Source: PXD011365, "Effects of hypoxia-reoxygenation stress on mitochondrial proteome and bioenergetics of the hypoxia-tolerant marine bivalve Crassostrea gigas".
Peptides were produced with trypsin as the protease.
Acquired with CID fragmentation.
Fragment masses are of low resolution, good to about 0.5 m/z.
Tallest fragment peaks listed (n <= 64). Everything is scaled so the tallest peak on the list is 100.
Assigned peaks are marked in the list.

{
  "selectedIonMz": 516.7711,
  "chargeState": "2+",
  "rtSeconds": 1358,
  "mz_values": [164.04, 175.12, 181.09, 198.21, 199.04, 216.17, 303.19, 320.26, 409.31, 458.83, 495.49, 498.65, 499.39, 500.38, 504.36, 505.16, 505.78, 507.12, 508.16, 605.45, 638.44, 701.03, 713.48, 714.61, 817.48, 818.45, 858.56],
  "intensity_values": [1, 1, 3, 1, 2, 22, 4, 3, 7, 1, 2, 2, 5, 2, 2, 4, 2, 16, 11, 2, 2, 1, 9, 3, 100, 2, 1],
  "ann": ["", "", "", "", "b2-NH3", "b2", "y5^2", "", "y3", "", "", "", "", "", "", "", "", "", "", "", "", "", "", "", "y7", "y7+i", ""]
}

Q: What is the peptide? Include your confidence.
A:
* SQPDPVYVK (confidence 0.98)